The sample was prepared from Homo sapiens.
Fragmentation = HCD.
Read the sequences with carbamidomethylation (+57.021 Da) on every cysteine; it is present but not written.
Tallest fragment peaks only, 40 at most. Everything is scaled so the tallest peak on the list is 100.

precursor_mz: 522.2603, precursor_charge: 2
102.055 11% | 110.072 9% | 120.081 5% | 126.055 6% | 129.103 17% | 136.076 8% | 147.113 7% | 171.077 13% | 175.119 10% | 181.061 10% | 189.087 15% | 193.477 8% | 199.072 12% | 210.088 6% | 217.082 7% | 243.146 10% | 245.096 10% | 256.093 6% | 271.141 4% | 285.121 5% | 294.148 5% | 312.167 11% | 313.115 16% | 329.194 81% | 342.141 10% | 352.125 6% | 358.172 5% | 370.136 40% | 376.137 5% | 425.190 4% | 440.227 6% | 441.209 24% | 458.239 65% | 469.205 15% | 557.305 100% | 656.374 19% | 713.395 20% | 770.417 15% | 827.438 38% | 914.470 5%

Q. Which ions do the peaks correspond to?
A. 175.12 = y1 +R, 329.19 = y3 +PG, 458.24 = y4 +Q[Deamidated], 557.31 = y5 +V, 656.37 = y6 +V, 713.40 = y7 +G, 770.42 = y8 +G, 827.44 = y9 +G, 914.47 = y10 +S, 217.08 = b2 +ES, 312.17 = y3-NH3, 440.23 = y4-H2O, 441.21 = y4-NH3, 199.07 = b2-H2O, 256.09 = b3-H2O, 313.12 = b4-H2O, 370.14 = b5-H2O, 469.21 = b6-H2O, 102.06 = a1, 189.09 = a2, 271.14 = int. GGGV

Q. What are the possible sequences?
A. ESGGGVVQ[Deamidated]PGR
Match probability: 0.99

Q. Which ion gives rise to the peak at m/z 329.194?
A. That peak, m/z 329.194, is y3: the last 3 residues (PGR), charge 1+.

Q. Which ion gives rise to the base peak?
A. The ion y5 accounts for m/z 557.305: the last 5 residues (VQPGR), charge 1+.

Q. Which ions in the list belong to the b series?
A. b2.